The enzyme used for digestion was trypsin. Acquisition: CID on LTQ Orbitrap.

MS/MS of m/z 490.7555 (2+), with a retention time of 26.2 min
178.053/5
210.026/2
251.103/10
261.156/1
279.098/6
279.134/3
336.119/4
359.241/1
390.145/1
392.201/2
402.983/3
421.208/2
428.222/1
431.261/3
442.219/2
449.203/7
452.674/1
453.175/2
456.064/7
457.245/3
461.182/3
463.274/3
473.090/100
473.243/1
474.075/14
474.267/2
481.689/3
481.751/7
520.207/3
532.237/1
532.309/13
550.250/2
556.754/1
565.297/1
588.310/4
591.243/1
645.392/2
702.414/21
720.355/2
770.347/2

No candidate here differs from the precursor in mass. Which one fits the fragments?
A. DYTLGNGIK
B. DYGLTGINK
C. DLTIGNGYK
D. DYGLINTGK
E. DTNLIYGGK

Option B.

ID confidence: very strong
Fragment matches: {"y2": 261.156, "y4": 431.261, "y5": 532.309, "y6": 645.392, "y7": 702.414, "b2": 279.098, "b3": 336.119, "b4": 449.203, "b5": 550.250, "b7": 720.355, "b5-H2O": 532.237, "a2": 251.103, "a4": 421.208, "p-H2O^2+": 481.751}